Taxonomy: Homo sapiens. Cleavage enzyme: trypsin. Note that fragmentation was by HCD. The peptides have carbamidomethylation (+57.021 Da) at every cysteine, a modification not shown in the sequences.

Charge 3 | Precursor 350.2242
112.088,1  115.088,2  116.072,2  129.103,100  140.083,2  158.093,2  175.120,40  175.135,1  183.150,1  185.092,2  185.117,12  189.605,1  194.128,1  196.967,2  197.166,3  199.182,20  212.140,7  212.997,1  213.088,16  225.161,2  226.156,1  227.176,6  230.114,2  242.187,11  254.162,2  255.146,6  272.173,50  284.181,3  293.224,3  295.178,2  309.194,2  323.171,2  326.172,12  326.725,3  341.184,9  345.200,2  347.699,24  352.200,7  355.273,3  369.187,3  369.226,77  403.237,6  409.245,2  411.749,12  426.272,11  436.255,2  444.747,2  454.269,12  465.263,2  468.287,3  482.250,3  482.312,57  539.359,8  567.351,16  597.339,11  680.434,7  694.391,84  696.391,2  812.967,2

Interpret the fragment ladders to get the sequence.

Since the precursor at m/z 350.2242 has charge 3+, its neutral mass is 1047.651 Da.

Starting from water plus a proton (19.018), the y series reads from the C-terminus:
y1 175.120: +156.102 = R
y2 272.173: +97.053 = P
y3 369.226: +97.053 = P
y4 482.312: +113.086 = L/I
y5 597.339: +115.027 = D
y6 694.391: +97.052 = P
Remainder from the last y ion to MH+: 354.27 = residues left unassigned

b series, N-terminal residue first, counted from a proton (1.007):
b2 227.176: +226.169 = perhaps L/I + L/I
b3 355.273: +128.097 = K
b5 567.351: +212.078 = a gap that could be D + P
b6 680.434: +113.083 = L/I
Whole peptide (MH+, less water) minus the last b ion: 350.21 = residues left unassigned

Reading, N- to C-terminus: {226.169}KPDLPPR (unresolved stretches are given as masses). Leu and Ile weigh the same, so both are written L.

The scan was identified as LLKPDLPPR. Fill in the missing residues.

- LL: calculated 226.168, observed 226.169
The whole peptide comes to 1047.644 Da, against 1047.651 measured.

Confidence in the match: confident
Fragment ions:
ion	m/z
y6	694.391
y3	369.226
y4	482.312
y2	272.173
y1	175.120
y6++	347.699
a2	199.182
b5	567.351
int PD	213.088
y7++	411.749
y3++	185.117
int LKPD	454.269
int PDL	326.172
int LK	242.187
y5	597.339
int KPD	341.184
a5	539.359
b6	680.434
y3-NH3	352.200
b2	227.176
y7-NH3++	403.237
y2-NH3	255.146
y8++	468.287
b5++	284.181
b3	355.273
y1-NH3	158.093
y2-H2O	254.162
int PD-CO	185.092
int KP	226.156
R-NH3 immonium	112.088